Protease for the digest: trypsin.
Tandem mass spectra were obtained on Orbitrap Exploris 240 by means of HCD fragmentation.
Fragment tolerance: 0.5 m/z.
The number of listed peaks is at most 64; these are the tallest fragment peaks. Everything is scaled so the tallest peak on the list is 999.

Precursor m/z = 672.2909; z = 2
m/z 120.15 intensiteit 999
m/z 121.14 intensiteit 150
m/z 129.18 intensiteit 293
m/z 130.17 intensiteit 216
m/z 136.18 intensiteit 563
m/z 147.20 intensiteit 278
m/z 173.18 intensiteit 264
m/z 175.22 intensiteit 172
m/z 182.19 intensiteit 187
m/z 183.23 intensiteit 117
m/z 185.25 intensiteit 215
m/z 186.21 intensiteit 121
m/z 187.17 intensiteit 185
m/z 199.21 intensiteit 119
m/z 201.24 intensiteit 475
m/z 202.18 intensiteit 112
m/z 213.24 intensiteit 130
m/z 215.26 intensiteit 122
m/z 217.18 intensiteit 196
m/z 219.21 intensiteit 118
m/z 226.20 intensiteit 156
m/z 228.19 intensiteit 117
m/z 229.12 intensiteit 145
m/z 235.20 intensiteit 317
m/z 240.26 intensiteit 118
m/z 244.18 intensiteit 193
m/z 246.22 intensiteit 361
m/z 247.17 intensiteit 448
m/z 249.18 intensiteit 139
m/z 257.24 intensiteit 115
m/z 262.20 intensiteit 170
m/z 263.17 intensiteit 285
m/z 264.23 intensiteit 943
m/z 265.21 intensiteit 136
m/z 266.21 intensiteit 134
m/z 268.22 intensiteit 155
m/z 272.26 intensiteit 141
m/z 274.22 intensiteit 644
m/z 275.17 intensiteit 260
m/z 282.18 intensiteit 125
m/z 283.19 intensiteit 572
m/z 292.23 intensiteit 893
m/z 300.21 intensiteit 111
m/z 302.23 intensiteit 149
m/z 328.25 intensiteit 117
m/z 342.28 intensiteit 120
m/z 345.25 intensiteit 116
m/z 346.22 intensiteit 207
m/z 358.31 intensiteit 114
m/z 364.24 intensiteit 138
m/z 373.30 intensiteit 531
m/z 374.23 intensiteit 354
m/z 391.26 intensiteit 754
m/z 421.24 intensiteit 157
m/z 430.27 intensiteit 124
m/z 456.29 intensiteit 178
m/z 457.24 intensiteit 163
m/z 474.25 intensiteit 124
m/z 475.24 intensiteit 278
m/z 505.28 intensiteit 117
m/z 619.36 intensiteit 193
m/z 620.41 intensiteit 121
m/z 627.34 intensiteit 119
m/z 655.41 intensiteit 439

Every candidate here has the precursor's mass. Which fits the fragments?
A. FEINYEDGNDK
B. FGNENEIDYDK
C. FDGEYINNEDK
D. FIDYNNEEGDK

The peptide is FDGEYINNEDK (C).

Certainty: very strong
Peak annotations: 129.18 [y1-H2O]; 136.18 [Y immonium]; 147.20 [y1]; 235.20 [a2]; 262.20 [y2]; 263.17 [b2]; 292.23 [a3]; 302.23 [b3-H2O]; 391.26 [y3]; 421.24 [a4]; 505.28 [y4]; 619.36 [y5]